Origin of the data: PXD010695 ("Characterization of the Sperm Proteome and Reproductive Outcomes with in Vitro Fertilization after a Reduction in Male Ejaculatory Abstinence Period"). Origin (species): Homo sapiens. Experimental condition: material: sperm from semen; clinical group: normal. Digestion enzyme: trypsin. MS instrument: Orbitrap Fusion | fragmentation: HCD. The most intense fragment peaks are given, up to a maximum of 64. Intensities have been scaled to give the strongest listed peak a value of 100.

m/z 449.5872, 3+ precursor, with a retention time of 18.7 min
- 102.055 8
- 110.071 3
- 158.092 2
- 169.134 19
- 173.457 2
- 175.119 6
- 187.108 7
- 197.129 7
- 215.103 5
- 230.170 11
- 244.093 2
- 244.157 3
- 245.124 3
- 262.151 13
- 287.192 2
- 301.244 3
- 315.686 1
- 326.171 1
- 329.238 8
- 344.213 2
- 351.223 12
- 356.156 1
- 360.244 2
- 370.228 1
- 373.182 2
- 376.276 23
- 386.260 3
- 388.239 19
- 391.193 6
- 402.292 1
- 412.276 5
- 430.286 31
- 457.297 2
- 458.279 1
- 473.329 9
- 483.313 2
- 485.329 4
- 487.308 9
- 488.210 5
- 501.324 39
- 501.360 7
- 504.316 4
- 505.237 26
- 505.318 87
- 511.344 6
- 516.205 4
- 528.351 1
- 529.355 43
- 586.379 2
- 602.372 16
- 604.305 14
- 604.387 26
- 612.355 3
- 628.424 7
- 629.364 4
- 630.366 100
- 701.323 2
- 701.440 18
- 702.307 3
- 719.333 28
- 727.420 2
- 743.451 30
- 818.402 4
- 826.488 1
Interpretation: (+229.16)-VTVVDVNESR
Conf.: 99%
Precursor error: -0.5 ppm
Explained intensity: 38%
Assigned peaks: y1 at 175.119, y2 at 262.151, y3 at 391.193, y4 at 505.237, y5 at 604.305, y6 at 719.333, y7 at 818.402, b1 at 329.238, b2 at 430.286, b3 at 529.355, b4 at 628.424, b5 at 743.451, y1-NH3 at 158.092, y2-NH3 at 245.124, y3-H2O at 373.182, y4-NH3 at 488.210, y6-H2O at 701.323, y6-NH3 at 702.307, b2-H2O at 412.276, b3-H2O at 511.344, a1 at 301.244, a2 at 402.292, a3 at 501.360, E immonium at 102.055, whole tag at 230.170